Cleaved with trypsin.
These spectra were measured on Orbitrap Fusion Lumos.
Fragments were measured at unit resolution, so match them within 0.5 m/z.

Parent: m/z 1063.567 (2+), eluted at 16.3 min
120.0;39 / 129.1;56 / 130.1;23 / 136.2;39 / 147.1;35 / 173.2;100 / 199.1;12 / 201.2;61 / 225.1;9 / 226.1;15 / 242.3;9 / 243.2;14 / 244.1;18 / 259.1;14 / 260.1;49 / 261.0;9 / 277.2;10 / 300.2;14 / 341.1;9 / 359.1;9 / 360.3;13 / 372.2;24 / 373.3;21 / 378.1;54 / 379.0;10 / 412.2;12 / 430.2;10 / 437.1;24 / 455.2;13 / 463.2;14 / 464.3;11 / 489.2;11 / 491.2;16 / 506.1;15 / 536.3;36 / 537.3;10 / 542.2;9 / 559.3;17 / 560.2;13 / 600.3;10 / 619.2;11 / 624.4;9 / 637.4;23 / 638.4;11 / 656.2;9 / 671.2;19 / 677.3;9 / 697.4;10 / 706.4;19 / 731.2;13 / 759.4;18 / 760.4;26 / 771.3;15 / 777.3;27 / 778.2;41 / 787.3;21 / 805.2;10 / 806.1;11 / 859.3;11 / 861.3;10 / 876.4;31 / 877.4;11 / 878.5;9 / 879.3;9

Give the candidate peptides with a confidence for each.
1. SLFDDKAVEIEELTYIIK (99%)

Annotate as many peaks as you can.
- 147.1: y1
- 260.1: y2
- 373.3: y3
- 536.3: y4
- 637.4: y5
- 201.2: b2
- 463.2: b4
- 706.4: b6
- 777.3: b7
- 876.4: b8
- 129.1: y1-H2O
- 243.2: y2-NH3
- 759.4: b7-H2O
- 760.4: b7-NH3
- 173.2: a2
- 120.0: imm. F
- 136.2: imm. Y
- 537.3: y4 13C
- 638.4: y5 13C
- 877.4: b8 13C